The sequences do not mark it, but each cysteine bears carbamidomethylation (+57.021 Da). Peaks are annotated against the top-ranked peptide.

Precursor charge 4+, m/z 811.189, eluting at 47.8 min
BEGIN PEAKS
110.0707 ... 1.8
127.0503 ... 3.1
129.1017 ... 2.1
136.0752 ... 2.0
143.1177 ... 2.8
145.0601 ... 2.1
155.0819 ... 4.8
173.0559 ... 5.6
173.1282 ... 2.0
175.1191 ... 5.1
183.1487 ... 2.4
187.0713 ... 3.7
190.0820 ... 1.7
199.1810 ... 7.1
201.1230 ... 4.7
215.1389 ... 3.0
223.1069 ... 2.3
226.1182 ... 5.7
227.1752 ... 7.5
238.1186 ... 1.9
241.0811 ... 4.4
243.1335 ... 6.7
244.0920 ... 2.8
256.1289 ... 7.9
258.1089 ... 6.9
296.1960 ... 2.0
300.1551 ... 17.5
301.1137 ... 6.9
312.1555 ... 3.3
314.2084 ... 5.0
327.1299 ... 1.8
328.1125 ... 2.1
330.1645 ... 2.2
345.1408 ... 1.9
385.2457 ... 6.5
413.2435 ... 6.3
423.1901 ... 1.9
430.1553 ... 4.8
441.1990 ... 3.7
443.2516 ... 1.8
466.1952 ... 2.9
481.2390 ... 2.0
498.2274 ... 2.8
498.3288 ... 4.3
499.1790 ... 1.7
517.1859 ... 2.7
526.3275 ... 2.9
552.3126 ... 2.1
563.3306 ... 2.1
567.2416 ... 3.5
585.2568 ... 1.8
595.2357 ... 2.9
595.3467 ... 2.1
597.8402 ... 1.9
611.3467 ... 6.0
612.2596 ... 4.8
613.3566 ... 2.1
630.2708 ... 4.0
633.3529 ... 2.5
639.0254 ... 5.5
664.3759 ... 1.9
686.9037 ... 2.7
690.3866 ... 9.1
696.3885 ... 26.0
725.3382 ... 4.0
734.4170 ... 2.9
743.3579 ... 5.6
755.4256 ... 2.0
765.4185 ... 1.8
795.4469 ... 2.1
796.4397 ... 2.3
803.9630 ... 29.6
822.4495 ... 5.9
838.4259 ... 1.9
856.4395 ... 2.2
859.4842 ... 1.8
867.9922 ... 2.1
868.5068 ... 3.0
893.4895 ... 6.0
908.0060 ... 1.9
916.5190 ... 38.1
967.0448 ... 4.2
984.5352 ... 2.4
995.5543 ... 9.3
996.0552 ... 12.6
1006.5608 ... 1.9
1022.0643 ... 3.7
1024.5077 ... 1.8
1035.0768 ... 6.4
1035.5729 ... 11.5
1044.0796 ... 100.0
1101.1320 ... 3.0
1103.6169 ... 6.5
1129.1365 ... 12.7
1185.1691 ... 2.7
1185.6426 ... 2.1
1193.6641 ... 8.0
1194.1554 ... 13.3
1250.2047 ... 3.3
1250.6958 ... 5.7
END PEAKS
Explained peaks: 175.1191 y1, 563.3306 y4, 664.3759 y5, 765.4185 y6, 822.4495 y7, 893.4895 y8, 1006.5608 y9, 1103.6169 y10, 552.3126 y10 2+, 686.9037 y12 2+, 755.4256 y13 2+, 803.9630 y14 2+, 867.9922 y15 2+, 916.5190 y16 2+, 611.3467 y16 3+, 967.0448 y17 2+, 995.5543 y18 2+, 1044.0796 y19 2+, 696.3885 y19 3+, 1129.1365 y21 2+, 1193.6641 y22 2+, 1250.2047 y23 2+, 173.0559 b2, 301.1137 b3, 430.1553 b4, 517.1859 b5, 630.2708 b6, 743.3579 b7, 856.4395 b8, 795.4469 y14-NH3 2+, 859.4842 y15-NH3 2+, 908.0060 y16-NH3 2+, 1035.0768 y19-H2O 2+, 1035.5729 y19-NH3 2+, 499.1790 b5-H2O, 612.2596 b6-H2O, 725.3382 b7-H2O, 838.4259 b8-H2O, 1024.5077 b10-H2O, 145.0601 a2, 155.0819 internal PG, 173.1282 internal SL-CO, 187.0713 internal EG, 199.1810 internal LL-CO, 201.1230 internal SL, 215.1389 internal LE-CO, 226.1182 internal PQ, 227.1752 internal LL, 238.1186 internal PGT-H2O, 243.1335 internal LE, 244.0920 internal DQ, 256.1289 internal PGT, 258.1089 internal QE, 296.1960 internal SLL-H2O, 300.1551 internal LEG, 312.1555 internal ESL-H2O, 314.2084 internal SLL, 327.1299 internal QES-H2O, 330.1645 internal ESL, 345.1408 internal QES, 443.2516 internal ESLL, 481.2390 internal PGTPQ, 110.0707 immonium H, 996.0552 y18 2+ 13C, 1194.1554 y22 2+ 13C, 1250.6958 y23 2+ 13C
Candidate sequences: {"GDQESLLLEGLPGTPQPHRLPLAGTTFQLR": "99%"}
Mods: none
Molecular formula: C144H233N41O44
Cleavages seen: 24 of 29
Observed mass: 3240.727 Da

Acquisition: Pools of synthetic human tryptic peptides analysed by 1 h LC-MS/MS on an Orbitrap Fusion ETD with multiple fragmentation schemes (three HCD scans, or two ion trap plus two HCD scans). The sample: run type: standard. Fragmentation technique: HCD. Material: synthetic peptides.